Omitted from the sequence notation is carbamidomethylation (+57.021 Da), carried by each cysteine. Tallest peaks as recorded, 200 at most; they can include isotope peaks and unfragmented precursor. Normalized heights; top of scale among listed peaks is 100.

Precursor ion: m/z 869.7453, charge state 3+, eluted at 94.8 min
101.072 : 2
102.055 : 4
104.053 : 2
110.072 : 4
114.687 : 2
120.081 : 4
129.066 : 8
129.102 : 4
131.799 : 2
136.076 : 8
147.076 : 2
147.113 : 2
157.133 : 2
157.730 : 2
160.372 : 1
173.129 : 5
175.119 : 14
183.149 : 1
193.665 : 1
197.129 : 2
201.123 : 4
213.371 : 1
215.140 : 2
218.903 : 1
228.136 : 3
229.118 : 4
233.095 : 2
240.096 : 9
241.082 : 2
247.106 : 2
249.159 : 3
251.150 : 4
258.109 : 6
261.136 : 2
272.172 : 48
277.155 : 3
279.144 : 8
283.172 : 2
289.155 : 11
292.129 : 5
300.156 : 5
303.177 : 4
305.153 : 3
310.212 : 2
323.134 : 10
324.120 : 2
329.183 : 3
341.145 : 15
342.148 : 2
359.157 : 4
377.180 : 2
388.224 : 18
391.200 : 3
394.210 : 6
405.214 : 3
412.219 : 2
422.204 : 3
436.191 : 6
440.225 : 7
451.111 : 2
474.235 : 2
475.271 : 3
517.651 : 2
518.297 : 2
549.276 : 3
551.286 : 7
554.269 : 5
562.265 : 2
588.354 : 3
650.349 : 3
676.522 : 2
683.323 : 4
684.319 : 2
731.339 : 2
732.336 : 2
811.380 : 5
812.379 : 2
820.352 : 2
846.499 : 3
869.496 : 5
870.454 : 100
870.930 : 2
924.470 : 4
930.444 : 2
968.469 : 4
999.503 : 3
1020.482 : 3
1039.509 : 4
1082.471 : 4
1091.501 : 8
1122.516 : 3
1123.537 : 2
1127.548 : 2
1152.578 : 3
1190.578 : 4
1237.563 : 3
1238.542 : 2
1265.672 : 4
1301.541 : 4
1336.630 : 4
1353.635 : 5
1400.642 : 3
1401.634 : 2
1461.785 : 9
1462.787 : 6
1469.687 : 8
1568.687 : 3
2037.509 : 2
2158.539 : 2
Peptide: EQTVQYILTMVDDM(+15.99)LQENHQR, probability 0.98
Calculated mass: 2606.2105 Da | Intensity explained: 22% | Backbone bonds with an ion: 9 of 20 | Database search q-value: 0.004 | Protein: V-type proton ATPase subunit H (ATP6V1H, Q9UI12) | Protein positions: 87-107 | Measured neutral mass: 2606.214 Da | Order not shown by the fragments: E1-Q2, V4-M10, D12-M14, E17-H19
Peak labels: [(101.07, "immonium Q"), (102.06, "a1"), (104.05, "immonium M"), (110.07, "immonium H"), (136.08, "immonium Y"), (175.12, "y1"), (240.10, "b2-H2O"), (241.08, "b2-NH3"), (258.11, "b2"), (303.18, "y2"), (329.18, "internal-QTV"), (341.15, "b3-H2O"), (342.15, "b3-H2O 13C"), (359.16, "b3"), (391.20, "internal-VQY"), (405.21, "internal-QYI"), (518.30, "internal-QYIL"), (683.32, "y5"), (731.34, "b6-H2O"), (811.38, "y6"), (812.38, "y6 13C"), (924.47, "y7"), (1190.58, "b10-NH3"), (1237.56, "y10-CH4SO"), (1301.54, "y10"), (1336.63, "y11-CH4SO"), (1400.64, "y11"), (1401.63, "y11 13C")]

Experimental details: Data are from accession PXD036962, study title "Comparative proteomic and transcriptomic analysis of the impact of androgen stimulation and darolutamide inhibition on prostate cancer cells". The sample derives from Homo sapiens. The sample: strain: VCaP; material: prostate cancer cell line. Proteins were digested with trypsin. Acquisition details: instrument Q Exactive Plus, fragmentation HCD.